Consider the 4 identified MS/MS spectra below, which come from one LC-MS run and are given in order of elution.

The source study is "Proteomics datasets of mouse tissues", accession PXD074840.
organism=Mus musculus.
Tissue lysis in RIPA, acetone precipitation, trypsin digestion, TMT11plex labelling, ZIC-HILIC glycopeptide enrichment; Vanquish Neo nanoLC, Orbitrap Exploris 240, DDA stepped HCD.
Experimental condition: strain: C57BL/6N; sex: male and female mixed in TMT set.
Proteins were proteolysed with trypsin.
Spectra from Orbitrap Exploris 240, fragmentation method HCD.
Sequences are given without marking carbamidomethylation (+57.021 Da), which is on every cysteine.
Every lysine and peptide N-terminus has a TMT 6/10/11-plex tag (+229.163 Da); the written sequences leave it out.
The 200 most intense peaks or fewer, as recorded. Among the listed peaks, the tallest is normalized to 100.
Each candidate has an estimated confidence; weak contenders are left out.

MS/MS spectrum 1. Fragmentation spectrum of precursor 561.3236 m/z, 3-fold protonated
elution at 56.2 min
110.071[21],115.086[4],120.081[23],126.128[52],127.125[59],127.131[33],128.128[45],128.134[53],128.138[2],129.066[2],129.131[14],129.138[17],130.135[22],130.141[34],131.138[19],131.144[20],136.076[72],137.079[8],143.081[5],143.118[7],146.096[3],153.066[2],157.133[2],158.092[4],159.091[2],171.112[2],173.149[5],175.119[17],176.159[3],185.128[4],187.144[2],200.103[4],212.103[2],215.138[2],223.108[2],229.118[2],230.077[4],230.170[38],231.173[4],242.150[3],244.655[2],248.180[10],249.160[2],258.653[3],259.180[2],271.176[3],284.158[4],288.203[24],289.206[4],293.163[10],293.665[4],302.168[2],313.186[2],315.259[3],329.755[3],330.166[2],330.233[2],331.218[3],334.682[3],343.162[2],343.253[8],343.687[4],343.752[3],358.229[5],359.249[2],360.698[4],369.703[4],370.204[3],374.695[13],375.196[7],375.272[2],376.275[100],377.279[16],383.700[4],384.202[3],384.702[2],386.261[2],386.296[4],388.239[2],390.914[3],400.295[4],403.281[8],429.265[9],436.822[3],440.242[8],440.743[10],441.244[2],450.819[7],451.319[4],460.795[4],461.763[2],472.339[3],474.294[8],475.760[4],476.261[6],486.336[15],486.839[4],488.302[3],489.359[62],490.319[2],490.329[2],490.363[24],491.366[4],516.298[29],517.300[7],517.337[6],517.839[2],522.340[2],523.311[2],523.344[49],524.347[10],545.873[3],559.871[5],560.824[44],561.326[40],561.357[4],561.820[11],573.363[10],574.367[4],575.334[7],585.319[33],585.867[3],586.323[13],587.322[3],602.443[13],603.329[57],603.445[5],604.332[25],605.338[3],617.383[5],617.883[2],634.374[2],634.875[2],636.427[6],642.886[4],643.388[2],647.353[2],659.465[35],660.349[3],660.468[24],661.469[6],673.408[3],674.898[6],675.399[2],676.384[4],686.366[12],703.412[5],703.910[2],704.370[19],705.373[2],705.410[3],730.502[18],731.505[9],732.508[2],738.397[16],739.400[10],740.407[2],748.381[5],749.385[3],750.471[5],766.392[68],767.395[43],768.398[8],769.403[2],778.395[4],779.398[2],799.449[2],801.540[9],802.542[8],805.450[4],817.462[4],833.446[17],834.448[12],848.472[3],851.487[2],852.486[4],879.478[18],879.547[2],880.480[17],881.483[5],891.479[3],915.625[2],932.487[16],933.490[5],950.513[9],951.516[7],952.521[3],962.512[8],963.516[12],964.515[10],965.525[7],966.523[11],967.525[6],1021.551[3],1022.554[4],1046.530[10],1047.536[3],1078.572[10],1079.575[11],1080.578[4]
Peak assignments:
- 376.275: y1 +K
- 523.344: y2 +F
- 636.427: y3 +L
- 750.471: y4 +N
- 358.229: b1 +Q
- 429.265: b2 +A
- 516.298: b3 +S
- 603.329: b4 +S
- 817.462: b6 +TL
- 932.487: b7 +D
- 1046.530: b8 +N
- 359.249: y1-NH3
- 848.472: y5-NH3
- 585.319: b4-H2O
- 686.366: b5-H2O
- 799.449: b6-H2O
- 330.233: a1
- 488.302: a3
- 575.334: a4
- 561.326: parent 3+
- 284.158: int STL-H2O
- 302.168: int STL
- 330.166: int TLD
- 343.162: int LDN
- 120.081: imm F
- 230.170: intact tag
- 126.128: reporter
- 127.125: reporter
- 127.131: reporter
- 128.128: reporter
- 128.134: reporter
- 128.138: reporter
- 129.131: reporter
- 129.138: reporter
- 130.135: reporter
- 130.141: reporter
- 131.138: reporter
- 131.144: reporter
- 231.173: intact tag M+1
- 377.279: y1 M+1
- 517.300: b3 M+1
- 524.347: y2 M+1
- 586.323: b4-H2O M+1
- 587.322: b4-H2O M+2
- 604.332: b4 M+1
- 605.338: b4 M+2
- 933.490: b7 M+1
- 1047.536: b8 M+1
Peptide candidates:
* QASSTLDNLFK: very high, 99%
Likely also present: TGQSYLAAGLLK [z=3] - b2 388.239, y2 489.359, y3 602.443, y4 659.465, y5 730.502, b5 766.392, y6 801.540, b6 879.478, b7 950.513, b8 1021.551, b9 1078.572

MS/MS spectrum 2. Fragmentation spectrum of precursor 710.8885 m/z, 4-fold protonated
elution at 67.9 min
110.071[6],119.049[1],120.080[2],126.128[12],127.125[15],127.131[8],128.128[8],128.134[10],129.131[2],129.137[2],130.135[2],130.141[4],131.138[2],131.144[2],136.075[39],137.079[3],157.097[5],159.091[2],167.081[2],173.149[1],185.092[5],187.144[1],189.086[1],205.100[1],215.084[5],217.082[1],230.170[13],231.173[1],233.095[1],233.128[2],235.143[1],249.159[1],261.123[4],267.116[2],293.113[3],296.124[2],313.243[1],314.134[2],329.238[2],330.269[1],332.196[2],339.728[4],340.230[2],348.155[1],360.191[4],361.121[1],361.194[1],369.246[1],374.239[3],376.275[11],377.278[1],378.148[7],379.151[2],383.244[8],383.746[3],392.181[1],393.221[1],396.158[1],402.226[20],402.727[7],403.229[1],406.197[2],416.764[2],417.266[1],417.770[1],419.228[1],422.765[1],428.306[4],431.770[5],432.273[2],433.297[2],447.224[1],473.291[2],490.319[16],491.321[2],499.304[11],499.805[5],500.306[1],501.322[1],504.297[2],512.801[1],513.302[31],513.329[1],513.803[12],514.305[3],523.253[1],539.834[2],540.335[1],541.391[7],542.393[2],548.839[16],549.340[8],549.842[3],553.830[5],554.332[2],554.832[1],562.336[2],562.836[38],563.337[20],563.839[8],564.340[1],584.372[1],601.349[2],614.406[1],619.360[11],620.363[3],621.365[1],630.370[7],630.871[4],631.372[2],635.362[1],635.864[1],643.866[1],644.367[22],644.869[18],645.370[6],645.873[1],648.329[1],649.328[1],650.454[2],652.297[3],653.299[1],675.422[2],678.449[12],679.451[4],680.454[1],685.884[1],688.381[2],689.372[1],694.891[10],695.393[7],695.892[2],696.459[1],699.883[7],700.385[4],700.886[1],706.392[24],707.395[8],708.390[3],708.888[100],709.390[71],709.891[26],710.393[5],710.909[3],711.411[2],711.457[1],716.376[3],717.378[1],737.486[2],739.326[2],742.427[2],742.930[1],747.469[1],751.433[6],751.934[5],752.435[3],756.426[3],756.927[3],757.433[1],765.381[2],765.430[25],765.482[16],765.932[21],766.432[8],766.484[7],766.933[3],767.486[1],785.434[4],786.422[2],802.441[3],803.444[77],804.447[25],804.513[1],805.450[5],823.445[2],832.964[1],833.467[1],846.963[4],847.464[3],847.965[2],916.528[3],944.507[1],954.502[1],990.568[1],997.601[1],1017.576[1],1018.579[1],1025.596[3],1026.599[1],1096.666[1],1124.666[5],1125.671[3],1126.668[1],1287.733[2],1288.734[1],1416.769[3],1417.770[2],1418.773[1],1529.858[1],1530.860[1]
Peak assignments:
- 376.275: y1 +K
- 490.319: y2 +N
- 619.360: y3 +E
- 706.392: y4 +S
- 803.444: y5 +P
- 402.226: y5 2+
- 916.528: y6 +L
- 1017.576: y7 +T
- 329.238: b1 +V
- 428.306: b2 +V
- 541.391: b3 +I
- 678.449: b4 +H
- 339.728: b4 2+
- 765.482: b5 +S
- 383.244: b5 2+
- 431.770: b6 2+ +P
- 1025.596: b7 +Y
- 513.302: b7 2+
- 1124.666: b8 +V
- 562.836: b8 2+
- 1287.733: b9 +Y
- 644.367: b9 2+
- 1416.769: b10 +E
- 708.888: b10 2+
- 1529.858: b11 +I
- 765.430: b11 2+
- 846.963: b12 2+ +Y
- 473.291: y2-NH3
- 601.349: y3-H2O
- 688.381: y4-H2O
- 689.372: y4-NH3
- 785.434: y5-H2O
- 786.422: y5-NH3
- 393.221: y5-H2O 2+
- 747.469: b5-H2O
- 374.239: b5-H2O 2+
- 422.765: b6-H2O 2+
- 504.297: b7-H2O 2+
- 553.830: b8-H2O 2+
- 635.362: b9-H2O 2+
- 699.883: b10-H2O 2+
- 756.426: b11-H2O 2+
- 650.454: a4
- 737.486: a5
- 997.601: a7
- 1096.666: a8
- 157.097: int SP-CO
- 167.081: int SP-H2O
- 185.092: int SP
- 189.086: int SE-CO
- 205.100: int MT-CO
- 215.084: int MT-H2O
- 217.082: int SE
- 233.095: int MT
- 233.128: int PY-CO
- 261.123: int PY
- 293.113: int YE
- 296.124: int PSE-H2O
- 314.134: int PSE
- 348.155: int SPY
- 360.191: int PYV
- 378.148: int YMT-H2O
- 392.181: int VYE
- 396.158: int YMT
- 406.197: int YEI
- 447.224: int SPYV
- 523.253: int PYVY
- 652.297: int PYVYE
- 765.381: int PYVYEI
- 110.071: imm H
- 136.075: imm Y
- 230.170: intact tag
- 126.128: reporter
- 127.125: reporter
- 127.131: reporter
- 128.128: reporter
- 128.134: reporter
- 129.131: reporter
- 129.137: reporter
- 130.135: reporter
- 130.141: reporter
- 131.138: reporter
- 131.144: reporter
- 137.079: imm Y M+1
- 231.173: intact tag M+1
- 340.230: b4 2+ M+1
- 361.194: int PYV M+1
- 377.278: y1 M+1
- 379.151: int YMT-H2O M+1
- 383.746: b5 2+ M+1
- 402.727: y5 2+ M+1
- 403.229: y5 2+ M+2
- 432.273: b6 2+ M+1
- 491.321: y2 M+1
- 513.803: b7 2+ M+1
- 514.305: b7 2+ M+2
- 542.393: b3 M+1
- 554.332: b8-H2O 2+ M+1
- 554.832: b8-H2O 2+ M+2
- 563.337: b8 2+ M+1
- 563.839: b8 2+ M+2
- 564.340: b8 2+ M+3
- 620.363: y3 M+1
- 621.365: y3 M+2
- 635.864: b9-H2O 2+ M+1
- 644.869: b9 2+ M+1
- 645.370: b9 2+ M+2
- 645.873: b9 2+ M+3
- 653.299: int PYVYE M+1
- 679.451: b4 M+1
- 680.454: b4 M+2
- 700.385: b10-H2O 2+ M+1
- 700.886: b10-H2O 2+ M+2
- 707.395: y4 M+1
- 709.390: b10 2+ M+1
- 709.891: b10 2+ M+2
- 710.393: b10 2+ M+3
- 756.927: b11-H2O 2+ M+1
- 757.433: b11-H2O 2+ M+2
- 765.932: b11 2+ M+1
- 766.432: b11 2+ M+2
- 766.484: b5 M+1
- 766.933: b11 2+ M+3
- 767.486: b5 M+2
- 804.447: y5 M+1
- 805.450: y5 M+2
- 847.464: b12 2+ M+1
- 847.965: b12 2+ M+2
- 1018.579: y7 M+1
- 1026.599: b7 M+1
- 1125.671: b8 M+1
- 1126.668: b8 M+2
- 1288.734: b9 M+1
- 1417.770: b10 M+1
- 1418.773: b10 M+2
- 1530.860: b11 M+1
Peptide candidates:
* VVIHSPYVYEIYMTLPSENK: very high, 99%

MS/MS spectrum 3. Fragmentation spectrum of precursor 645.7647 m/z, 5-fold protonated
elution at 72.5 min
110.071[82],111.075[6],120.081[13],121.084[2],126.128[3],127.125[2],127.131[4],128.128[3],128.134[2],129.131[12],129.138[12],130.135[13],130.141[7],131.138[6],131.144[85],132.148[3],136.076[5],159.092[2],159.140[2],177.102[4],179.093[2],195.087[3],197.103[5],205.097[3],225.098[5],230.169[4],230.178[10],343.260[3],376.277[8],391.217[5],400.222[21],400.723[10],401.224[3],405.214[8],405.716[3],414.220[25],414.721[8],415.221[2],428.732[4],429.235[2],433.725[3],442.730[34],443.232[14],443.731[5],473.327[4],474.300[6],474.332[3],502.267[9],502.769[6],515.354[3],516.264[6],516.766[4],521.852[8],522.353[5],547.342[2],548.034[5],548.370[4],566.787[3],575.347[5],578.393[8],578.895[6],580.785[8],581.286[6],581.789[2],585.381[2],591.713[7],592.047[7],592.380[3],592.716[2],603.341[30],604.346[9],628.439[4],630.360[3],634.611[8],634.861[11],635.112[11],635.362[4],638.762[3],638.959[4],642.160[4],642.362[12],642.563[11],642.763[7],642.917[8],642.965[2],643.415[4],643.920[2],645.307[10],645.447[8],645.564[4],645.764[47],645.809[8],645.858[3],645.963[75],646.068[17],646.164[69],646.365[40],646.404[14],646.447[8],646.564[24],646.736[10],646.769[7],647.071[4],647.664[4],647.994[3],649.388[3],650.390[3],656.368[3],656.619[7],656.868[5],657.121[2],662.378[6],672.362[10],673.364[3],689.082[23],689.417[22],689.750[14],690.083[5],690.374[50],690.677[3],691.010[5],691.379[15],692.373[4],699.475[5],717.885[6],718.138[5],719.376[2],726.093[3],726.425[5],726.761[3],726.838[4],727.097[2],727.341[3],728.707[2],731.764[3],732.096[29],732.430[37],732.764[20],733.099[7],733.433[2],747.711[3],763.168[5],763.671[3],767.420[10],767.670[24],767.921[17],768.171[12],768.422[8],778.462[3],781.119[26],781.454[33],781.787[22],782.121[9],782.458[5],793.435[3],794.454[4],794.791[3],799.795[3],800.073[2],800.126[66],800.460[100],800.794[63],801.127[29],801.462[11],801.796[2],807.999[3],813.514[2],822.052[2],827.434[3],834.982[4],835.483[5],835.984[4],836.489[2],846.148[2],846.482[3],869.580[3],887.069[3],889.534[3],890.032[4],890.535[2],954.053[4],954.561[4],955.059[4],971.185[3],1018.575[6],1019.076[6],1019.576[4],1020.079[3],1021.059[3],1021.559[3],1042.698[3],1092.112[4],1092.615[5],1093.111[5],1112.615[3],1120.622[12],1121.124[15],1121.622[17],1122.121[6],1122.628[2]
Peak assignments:
- 376.277: y1 +K
- 1042.698: y8
- 521.852: y8 2+
- 578.393: y9 2+ +L
- 642.917: y10 2+ +E
- 548.034: y11 3+ +K
- 887.069: y12 2+ +M
- 591.713: y12 3+
- 689.082: y14 3+ +EY
- 732.096: y15 3+ +E
- 781.119: y16 3+ +F
- 800.126: y17 3+ +G
- 343.260: b1 +L
- 474.300: b2 +M
- 603.341: b3 +E
- 690.374: b4 +S
- 827.434: b5 +H
- 414.220: b5 2+
- 442.730: b6 2+ +G
- 516.264: b7 2+ +F
- 580.785: b8 2+ +E
- 726.838: b10 2+ +EY
- 647.664: b12 3+ +MK
- 690.677: b13 3+ +E
- 515.354: y2-NH3
- 628.439: y3-NH3
- 699.475: y4-NH3
- 869.580: y6-NH3
- 672.362: b4-H2O
- 405.214: b5-H2O 2+
- 433.725: b6-H2O 2+
- 575.347: a3
- 662.378: a4
- 642.160: parent-H2O 5+
- 642.362: parent-NH3 5+
- 645.764: parent 5+
- 177.102: int GF-CO
- 195.087: int HG
- 197.103: int SH-CO
- 205.097: int GF
- 225.098: int SH
- 110.071: imm H
- 120.081: imm F
- 136.076: imm Y
- 230.169: intact tag
- 126.128: reporter
- 127.125: reporter
- 127.131: reporter
- 128.128: reporter
- 128.134: reporter
- 129.131: reporter
- 129.138: reporter
- 130.135: reporter
- 130.141: reporter
- 131.138: reporter
- 131.144: reporter
- 111.075: imm H M+1
- 121.084: imm F M+1
- 132.148: reporter M+1
- 405.716: b5-H2O 2+ M+1
- 414.721: b5 2+ M+1
- 415.221: b5 2+ M+2
- 443.232: b6 2+ M+1
- 443.731: b6 2+ M+2
- 516.766: b7 2+ M+1
- 522.353: y8 2+ M+1
- 548.370: y11 3+ M+1
- 578.895: y9 2+ M+1
- 581.286: b8 2+ M+1
- 581.789: b8 2+ M+2
- 592.047: y12 3+ M+1
- 592.380: y12 3+ M+2
- 592.716: y12 3+ M+3
- 604.346: b3 M+1
- 642.563: parent-NH3 5+ M+1
- 642.763: parent-NH3 5+ M+2
- 642.965: parent-NH3 5+ M+3
- 643.415: y10 2+ M+1
- 643.920: y10 2+ M+2
- 645.963: parent 5+ M+1
- 646.164: parent 5+ M+2
- 646.365: parent 5+ M+3
- 647.994: b12 3+ M+1
- 673.364: b4-H2O M+1
- 689.417: y14 3+ M+1
- 689.750: y14 3+ M+2
- 690.083: y14 3+ M+3
- 691.010: b13 3+ M+1
- 691.379: b4 M+1
- 727.341: b10 2+ M+1
- 732.430: y15 3+ M+1
- 732.764: y15 3+ M+2
- 733.099: y15 3+ M+3
- 781.454: y16 3+ M+1
- 781.787: y16 3+ M+2
- 782.121: y16 3+ M+3
- 800.460: y17 3+ M+1
- 800.794: y17 3+ M+2
- 801.127: y17 3+ M+3
Peptide candidates:
* LMESHGFEEYMKELGVGLALRK: high, 90%

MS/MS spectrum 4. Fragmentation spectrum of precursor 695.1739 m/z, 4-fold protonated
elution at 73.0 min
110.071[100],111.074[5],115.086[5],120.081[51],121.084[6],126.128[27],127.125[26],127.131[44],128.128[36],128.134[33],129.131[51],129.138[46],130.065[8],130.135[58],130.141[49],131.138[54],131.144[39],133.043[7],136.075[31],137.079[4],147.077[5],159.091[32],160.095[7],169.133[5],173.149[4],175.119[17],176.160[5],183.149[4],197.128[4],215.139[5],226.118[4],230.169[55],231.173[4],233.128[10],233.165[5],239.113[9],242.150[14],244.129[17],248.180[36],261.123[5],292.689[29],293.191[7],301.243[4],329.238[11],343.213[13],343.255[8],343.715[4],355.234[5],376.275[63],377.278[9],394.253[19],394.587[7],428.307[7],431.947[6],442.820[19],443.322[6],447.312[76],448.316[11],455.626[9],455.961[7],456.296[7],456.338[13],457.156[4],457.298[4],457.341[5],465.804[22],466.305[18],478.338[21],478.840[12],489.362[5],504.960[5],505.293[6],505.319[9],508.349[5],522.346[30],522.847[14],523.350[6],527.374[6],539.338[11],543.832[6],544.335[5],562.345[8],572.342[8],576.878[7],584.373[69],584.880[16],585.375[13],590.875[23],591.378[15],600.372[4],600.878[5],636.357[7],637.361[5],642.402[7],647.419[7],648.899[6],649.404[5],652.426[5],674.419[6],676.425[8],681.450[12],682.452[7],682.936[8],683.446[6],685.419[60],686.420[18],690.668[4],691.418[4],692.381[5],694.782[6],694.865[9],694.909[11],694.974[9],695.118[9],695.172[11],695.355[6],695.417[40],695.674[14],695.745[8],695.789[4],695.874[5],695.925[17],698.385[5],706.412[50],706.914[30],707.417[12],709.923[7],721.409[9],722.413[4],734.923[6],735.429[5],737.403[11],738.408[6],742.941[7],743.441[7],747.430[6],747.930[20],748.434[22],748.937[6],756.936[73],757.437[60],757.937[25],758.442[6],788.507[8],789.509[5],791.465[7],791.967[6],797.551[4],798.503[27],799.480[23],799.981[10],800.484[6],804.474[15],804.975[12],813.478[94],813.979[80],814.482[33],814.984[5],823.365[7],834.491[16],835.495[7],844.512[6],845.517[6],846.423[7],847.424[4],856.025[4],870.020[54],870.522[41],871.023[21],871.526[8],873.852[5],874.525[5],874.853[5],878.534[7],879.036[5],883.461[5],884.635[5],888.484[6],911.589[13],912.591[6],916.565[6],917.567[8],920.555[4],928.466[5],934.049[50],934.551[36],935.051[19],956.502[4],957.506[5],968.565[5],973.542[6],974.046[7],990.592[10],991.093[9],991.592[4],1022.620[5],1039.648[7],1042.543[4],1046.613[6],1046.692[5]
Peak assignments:
- 376.275: y1 +K
- 447.312: y2 +A
- 584.373: y3 +H
- 292.689: y3 2+
- 685.419: y4 +T
- 343.213: y4 2+
- 798.503: y5 +L
- 911.589: y6 +L
- 1039.648: y7 +Q
- 329.238: b1 +V
- 428.307: b2 +V
- 527.374: b3 +V
- 884.635: b4 +K
- 442.820: b4 2+
- 478.338: b5 2+ +A
- 648.899: b8 2+ +PDE
- 706.412: b9 2+ +D
- 756.936: b10 2+ +T
- 813.478: b11 2+ +L
- 870.020: b12 2+ +I
- 934.049: b13 2+ +Q
- 990.592: b14 2+ +L
- 1022.620: y7-NH3
- 747.930: b10-H2O 2+
- 804.474: b11-H2O 2+
- 301.243: a1
- 690.668: parent-H2O 4+
- 695.172: parent 4+
- 197.128: int TL-H2O
- 215.139: int TL
- 239.113: int TH
- 242.150: int IQ
- 355.234: int LIQ
- 457.156: int PDED
- 110.071: imm H
- 230.169: intact tag
- 126.128: reporter
- 127.125: reporter
- 127.131: reporter
- 128.128: reporter
- 128.134: reporter
- 129.131: reporter
- 129.138: reporter
- 130.135: reporter
- 130.141: reporter
- 131.138: reporter
- 131.144: reporter
- 111.074: imm H M+1
- 231.173: intact tag M+1
- 293.191: y3 2+ M+1
- 343.715: y4 2+ M+1
- 377.278: y1 M+1
- 443.322: b4 2+ M+1
- 448.316: y2 M+1
- 478.840: b5 2+ M+1
- 585.375: y3 M+1
- 649.404: b8 2+ M+1
- 686.420: y4 M+1
- 706.914: b9 2+ M+1
- 707.417: b9 2+ M+2
- 748.434: b10-H2O 2+ M+1
- 748.937: b10-H2O 2+ M+2
- 757.437: b10 2+ M+1
- 757.937: b10 2+ M+2
- 758.442: b10 2+ M+3
- 804.975: b11-H2O 2+ M+1
- 813.979: b11 2+ M+1
- 814.482: b11 2+ M+2
- 814.984: b11 2+ M+3
- 870.522: b12 2+ M+1
- 871.023: b12 2+ M+2
- 871.526: b12 2+ M+3
- 912.591: y6 M+1
- 934.551: b13 2+ M+1
- 935.051: b13 2+ M+2
- 991.093: b14 2+ M+1
- 991.592: b14 2+ M+2
Peptide candidates:
* VVVKAPDEDTLIQLLTHAK: very high, 99%
Likely also present: ILPQYLSNWTMEK [z=3] - b2 456.338, y2 505.319, y3 636.357, b4 681.450, y4 737.403, b5 844.512